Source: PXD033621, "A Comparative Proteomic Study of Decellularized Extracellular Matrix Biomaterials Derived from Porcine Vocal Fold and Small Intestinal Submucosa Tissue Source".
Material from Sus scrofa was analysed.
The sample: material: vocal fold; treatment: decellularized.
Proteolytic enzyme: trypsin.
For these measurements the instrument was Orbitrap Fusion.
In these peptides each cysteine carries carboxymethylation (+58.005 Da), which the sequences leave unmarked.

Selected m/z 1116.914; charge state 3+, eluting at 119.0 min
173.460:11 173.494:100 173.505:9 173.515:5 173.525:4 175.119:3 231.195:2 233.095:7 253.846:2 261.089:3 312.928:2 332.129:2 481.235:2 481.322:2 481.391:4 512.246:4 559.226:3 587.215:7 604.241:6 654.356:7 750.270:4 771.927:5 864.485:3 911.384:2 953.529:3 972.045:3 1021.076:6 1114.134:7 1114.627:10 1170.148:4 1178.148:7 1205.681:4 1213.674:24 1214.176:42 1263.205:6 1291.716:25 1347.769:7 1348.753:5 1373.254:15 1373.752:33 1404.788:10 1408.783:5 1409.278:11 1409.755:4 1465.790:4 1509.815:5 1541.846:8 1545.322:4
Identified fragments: y1 175.119, y6 654.356, y9 953.529, y13 1347.769, y14 1404.788, y15 1541.846, y17 2+ 864.485, y20 2+ 1021.076, y22 2+ 1114.134, y23 2+ 1178.148, y24 2+ 1213.674, y25 2+ 1263.205, y26 2+ 1291.716, y27 2+ 1373.254, y28 2+ 1408.783, y29 2+ 1465.790, b2 261.089, b3 332.129, b6 604.241, b6-NH3 587.215, b7-NH3 750.270, a2 233.095, y22 2+ 13C 1114.627, y24 2+ 13C 1214.176, y27 2+ 13C 1373.752, y28 2+ 13C 1409.278
ID: CVASNAYGVAQSVVTLSVHGPPTVSVLPEGPVR
Conf.: near certain, 99%
Molecular formula: C147H238N40O47S
Matched intensity: 58%
Cleavages seen: 18 of 32
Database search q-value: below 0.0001
Observed mass: 3347.720 Da
Order not fixed by the main ion series: C1-V2, S12-V13, V14-L16, S17-V18, P21-V24, S25-L27, P28-V32